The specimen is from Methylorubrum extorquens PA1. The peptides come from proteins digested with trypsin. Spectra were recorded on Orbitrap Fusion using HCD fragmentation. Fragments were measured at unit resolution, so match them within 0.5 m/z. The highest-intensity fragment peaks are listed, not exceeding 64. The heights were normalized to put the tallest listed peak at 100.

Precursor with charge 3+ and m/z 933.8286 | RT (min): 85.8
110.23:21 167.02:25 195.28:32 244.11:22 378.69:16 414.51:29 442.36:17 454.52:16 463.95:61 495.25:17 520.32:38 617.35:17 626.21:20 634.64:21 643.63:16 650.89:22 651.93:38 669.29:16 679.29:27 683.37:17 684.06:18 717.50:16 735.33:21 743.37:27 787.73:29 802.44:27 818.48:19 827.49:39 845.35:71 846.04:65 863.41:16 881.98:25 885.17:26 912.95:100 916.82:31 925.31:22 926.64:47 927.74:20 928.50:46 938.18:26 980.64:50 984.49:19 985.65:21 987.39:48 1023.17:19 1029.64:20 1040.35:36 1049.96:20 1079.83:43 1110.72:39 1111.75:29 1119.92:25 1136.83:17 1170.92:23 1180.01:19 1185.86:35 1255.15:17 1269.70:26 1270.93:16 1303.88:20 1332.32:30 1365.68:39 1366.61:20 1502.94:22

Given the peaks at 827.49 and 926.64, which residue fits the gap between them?
The spacing comes out at 99.15. That corresponds to valine (V), residue mass 99.07.

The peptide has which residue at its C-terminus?
K = lysine.

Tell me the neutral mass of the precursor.
2798.464 Da [(m/z − 1.00728) × 3].

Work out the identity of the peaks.
mz,ion
845.35,y14++
463.95,b9++
980.64,y8
987.39,y17++
926.64,b9
1110.72,b11
1365.68,y11
827.49,b8
520.32,b10++
195.28,b2
1111.75,b11 M+1
414.51,b8++
110.23,H immonium
1366.61,y11 M+1
927.74,b9 M+1
683.37,y11++
442.36,y7++

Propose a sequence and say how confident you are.
HGFTSLLAVIAPNLPC[Carbamidomethyl]KPNTLM[Oxidation]FNK [almost certain]

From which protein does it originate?
5,6,7,8-tetrahydromethanopterin hydro-lyase (Mchl_2169, B7KXE2), residues 47 to 71.